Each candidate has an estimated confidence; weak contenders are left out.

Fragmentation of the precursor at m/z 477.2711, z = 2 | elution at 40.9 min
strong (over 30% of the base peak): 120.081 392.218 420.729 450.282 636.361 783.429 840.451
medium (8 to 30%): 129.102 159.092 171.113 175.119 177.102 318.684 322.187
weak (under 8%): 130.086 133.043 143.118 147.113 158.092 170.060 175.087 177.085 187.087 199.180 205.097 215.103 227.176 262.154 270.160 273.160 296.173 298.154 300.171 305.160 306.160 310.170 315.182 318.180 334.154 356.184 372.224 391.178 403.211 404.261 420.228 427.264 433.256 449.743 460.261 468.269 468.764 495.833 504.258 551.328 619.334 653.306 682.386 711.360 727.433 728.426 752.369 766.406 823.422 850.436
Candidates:
#1 LGFWKFR [99%]
Elemental formula: C49H68N12O8; Theoretical neutral mass: 952.5283 Da; Share of listed intensity explained: 90%; Order not fixed by the main ion series: none
Peak assignments: 175.119 is y1 | 322.187 is y2 | 450.282 is y3 | 636.361 is y4 | 318.684 is y4^2 | 783.429 is y5 | 392.218 is y5^2 | 840.451 is y6 | 420.729 is y6^2 | 171.113 is b2 | 318.180 is b3 | 504.258 is b4 | 158.092 is y1-NH3 | 305.160 is y2-NH3 | 433.256 is y3-NH3 | 619.334 is y4-NH3 | 310.170 is y4-NH3^2 | 766.406 is y5-NH3 | 823.422 is y6-NH3 | 300.171 is b3-H2O | 143.118 is a2 | 468.269 is prec-H2O^2 | 177.102 is internal-GF-CO | 205.097 is internal-GF | 306.160 is internal-FW-CO | 315.182 is internal-WK | 334.154 is internal-FW | 391.178 is internal-GFW | 120.081 is imm F | 159.092 is imm W

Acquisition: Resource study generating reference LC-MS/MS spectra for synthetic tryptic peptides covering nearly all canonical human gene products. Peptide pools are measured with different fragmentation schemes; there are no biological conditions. Note that fragmentation was by HCD. The sample consists of synthetic peptides.